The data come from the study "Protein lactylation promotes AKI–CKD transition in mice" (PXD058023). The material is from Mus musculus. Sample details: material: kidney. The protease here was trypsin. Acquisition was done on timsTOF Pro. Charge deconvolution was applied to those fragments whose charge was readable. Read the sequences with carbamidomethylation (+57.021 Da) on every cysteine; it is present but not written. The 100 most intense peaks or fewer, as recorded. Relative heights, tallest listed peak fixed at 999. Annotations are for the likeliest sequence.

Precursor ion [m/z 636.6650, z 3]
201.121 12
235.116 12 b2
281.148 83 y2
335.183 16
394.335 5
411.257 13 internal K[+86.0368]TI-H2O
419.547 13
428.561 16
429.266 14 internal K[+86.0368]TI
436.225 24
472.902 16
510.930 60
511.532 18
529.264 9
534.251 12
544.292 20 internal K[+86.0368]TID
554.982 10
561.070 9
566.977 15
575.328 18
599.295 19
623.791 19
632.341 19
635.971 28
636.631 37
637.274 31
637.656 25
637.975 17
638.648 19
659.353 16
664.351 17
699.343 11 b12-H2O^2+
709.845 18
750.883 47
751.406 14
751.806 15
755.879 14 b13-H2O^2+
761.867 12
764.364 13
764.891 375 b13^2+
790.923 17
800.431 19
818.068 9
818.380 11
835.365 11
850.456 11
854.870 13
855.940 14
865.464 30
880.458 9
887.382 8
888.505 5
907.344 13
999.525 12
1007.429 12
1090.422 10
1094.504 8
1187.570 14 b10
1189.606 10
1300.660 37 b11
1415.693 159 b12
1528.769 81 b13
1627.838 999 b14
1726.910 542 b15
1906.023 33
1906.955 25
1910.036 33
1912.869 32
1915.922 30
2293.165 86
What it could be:
1) HPSGHLENK[+86.0368]TIDLVVY	low, 40%